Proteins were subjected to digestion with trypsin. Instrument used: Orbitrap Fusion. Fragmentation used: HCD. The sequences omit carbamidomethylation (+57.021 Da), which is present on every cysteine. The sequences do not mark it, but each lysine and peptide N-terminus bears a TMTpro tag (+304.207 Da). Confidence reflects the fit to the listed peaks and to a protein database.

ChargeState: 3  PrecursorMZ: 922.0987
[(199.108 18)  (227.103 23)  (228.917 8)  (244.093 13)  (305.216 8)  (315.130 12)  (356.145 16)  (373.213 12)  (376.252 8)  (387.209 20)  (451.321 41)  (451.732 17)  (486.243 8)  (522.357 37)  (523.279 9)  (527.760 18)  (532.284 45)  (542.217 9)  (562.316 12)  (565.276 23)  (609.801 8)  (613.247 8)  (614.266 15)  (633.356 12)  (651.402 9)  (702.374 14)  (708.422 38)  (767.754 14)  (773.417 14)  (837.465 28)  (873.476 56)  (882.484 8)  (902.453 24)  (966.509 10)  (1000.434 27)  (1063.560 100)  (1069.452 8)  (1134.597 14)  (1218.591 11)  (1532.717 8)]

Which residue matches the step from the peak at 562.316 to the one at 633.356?
The difference is 71.040, which corresponds to alanine (A), residue mass 71.037.

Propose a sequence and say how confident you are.
AGEAS(ph)AESTGAADGAAPEEGEAK
Reliability: confident, 99%
Also possible: nothing close

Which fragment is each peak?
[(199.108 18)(internal PE-CO)  (227.103 23)(internal PE)  (228.917 8)(unassigned)  (244.093 13)(internal ADG)  (305.216 8)(intact tag)  (315.130 12)(internal GAAD)  (356.145 16)(internal PEE)  (373.213 12)(unassigned)  (376.252 8)(b1)  (387.209 20)(unassigned)  (451.321 41)(y1)  (451.732 17)(unassigned)  (486.243 8)(unassigned)  (522.357 37)(y2)  (523.279 9)(y7-H2O++)  (527.760 18)(unassigned)  (532.284 45)(y7++)  (542.217 9)(unassigned)  (562.316 12)(b3)  (565.276 23)(unassigned)  (609.801 8)(unassigned)  (613.247 8)(internal PEEGEA)  (614.266 15)(unassigned)  (633.356 12)(b4)  (651.402 9)(y3)  (702.374 14)(b5-H3PO4)  (708.422 38)(y4)  (767.754 14)(unassigned)  (773.417 14)(b6-H3PO4)  (837.465 28)(y5)  (873.476 56)(unassigned)  (882.484 8)(unassigned)  (902.453 24)(b7-H3PO4)  (966.509 10)(y6)  (1000.434 27)(b7)  (1063.560 100)(y7)  (1069.452 8)(b8-H2O)  (1134.597 14)(y8)  (1218.591 11)(b11-H3PO4)  (1532.717 8)(b15-H3PO4)]